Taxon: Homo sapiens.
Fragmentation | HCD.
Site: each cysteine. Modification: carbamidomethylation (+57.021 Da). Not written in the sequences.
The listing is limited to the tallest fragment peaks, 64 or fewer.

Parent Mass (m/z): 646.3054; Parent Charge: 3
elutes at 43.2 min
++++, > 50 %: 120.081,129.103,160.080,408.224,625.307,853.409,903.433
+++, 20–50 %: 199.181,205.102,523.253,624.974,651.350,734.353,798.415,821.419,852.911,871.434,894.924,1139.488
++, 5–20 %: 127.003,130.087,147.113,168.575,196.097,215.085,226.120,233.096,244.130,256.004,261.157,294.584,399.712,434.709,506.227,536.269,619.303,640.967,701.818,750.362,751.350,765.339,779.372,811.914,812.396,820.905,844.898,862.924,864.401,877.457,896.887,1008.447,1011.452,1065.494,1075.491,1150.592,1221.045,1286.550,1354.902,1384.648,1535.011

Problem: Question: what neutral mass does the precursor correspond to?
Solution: 1935.894 Da, calculated as (m/z − 1.00728) × 3.

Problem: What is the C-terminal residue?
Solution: It is lysine (K).

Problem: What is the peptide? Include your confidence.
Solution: MTFRPTM(ox)EEFKDFNK
Conf.: near certain
Next best: none in contention

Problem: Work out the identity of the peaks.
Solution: 147.113 y1+ | 261.157 y2+ | 408.224 y3+ | 523.253 y4+ | 651.350 y5+ | 798.415 y6+ | 399.712 y6++ | 779.372 y12++ | 852.911 y13++ | 903.433 y14++ | 233.096 b2+ | 536.269 b4+ | 1139.488 b9+ | 1286.550 b10+ | 765.339 b12++ | 129.103 y1-H2O+ | 130.087 y1-NH3+ | 244.130 y2-NH3+ | 506.227 y4-NH3+ | 820.905 y13-CH4SO++ | 871.434 y14-CH4SO++ | 894.924 y14-NH3++ | 215.085 b2-H2O+ | 1075.491 b9-CH4SO+ | 205.102 a2+ | 624.974 precursor-CH4SO+++ | 120.081 imm F | 625.307 precursor-CH4SO+++ M+1 | 853.409 y13++ M+1